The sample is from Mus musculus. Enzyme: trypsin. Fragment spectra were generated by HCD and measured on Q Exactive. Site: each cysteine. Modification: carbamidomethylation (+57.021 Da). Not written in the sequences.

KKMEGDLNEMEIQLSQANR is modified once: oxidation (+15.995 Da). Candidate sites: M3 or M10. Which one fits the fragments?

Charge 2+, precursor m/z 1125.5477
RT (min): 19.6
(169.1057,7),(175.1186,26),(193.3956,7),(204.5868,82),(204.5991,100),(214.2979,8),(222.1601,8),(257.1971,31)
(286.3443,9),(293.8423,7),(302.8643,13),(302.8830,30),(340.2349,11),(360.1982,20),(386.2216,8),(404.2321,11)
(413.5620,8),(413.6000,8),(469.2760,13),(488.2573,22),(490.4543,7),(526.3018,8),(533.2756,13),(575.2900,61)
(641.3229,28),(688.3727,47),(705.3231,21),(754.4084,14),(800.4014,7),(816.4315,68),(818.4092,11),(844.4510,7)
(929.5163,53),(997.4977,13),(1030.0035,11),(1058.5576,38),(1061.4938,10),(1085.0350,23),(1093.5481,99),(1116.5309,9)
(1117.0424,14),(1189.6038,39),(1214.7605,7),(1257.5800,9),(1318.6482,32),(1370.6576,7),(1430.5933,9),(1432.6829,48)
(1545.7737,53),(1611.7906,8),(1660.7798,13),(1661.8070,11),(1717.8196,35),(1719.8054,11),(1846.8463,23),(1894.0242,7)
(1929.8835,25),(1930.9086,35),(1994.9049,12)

M3 bears the modification, and the peptide is KKM[+15.9949]EGDLNEMEIQLSQANR. Supporting ion data: y(10) at 1189.6038, y(12) at 1432.6829 and y(13) at 1545.7737. Fit: M3, not M10.

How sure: almost certain
Marked peaks:
175.12	y(1)
257.20	b(2)
340.23	b(3)-CH4SO
360.20	y(3)
386.22	b(3)-H2O
404.23	b(3)
469.28	b(4)-CH4SO
488.26	y(4)
526.30	b(5)-CH4SO
533.28	b(4)
575.29	y(5)
641.32	b(6)-CH4SO
688.37	y(6)
705.32	b(6)
754.41	b(7)-CH4SO
800.40	b(7)-H2O
816.43	y(7)
818.41	b(7)
929.52	y(8)
997.50	b(9)-CH4SO
1058.56	y(9)
1061.49	b(9)
1093.55	precursor-CH4SO++
1116.53	precursor-H2O++
1117.04	precursor-NH3++
1189.60	y(10)
1257.58	b(11)-CH4SO
1318.65	y(11)
1370.66	b(12)-CH4SO
1432.68	y(12)
1545.77	y(13)
1717.82	y(15)
1846.85	y(16)
1929.88	y(17)-CH4SO